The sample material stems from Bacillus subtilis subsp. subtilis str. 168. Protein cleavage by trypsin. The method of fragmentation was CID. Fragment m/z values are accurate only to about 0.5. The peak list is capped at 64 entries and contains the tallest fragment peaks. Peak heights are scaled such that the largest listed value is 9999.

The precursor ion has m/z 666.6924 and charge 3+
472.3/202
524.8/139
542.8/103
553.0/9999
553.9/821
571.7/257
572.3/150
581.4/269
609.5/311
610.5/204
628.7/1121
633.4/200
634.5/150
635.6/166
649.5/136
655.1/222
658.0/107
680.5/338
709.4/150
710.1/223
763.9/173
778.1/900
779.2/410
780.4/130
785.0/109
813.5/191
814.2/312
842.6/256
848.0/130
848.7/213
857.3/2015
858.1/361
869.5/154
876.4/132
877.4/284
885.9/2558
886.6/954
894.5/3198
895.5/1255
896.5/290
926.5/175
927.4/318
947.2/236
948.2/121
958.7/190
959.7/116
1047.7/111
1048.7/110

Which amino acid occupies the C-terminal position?
Lysine, i.e. K.

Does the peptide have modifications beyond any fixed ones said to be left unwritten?
Nope.

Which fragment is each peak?
y4 at 472.3; y9 2+ at 553.0; b6 at 581.4; y17 3+ at 628.7; b7 at 680.5; y13 2+ at 778.1; y15 2+ at 857.3; b9 at 894.5; b9 isotope at 895.5

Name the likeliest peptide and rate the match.
DGISAHVVDLRTVYPLDK, confident, 99%

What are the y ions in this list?
y4, y9, y13, y15 and y17.

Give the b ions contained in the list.
b6, b7 and b9.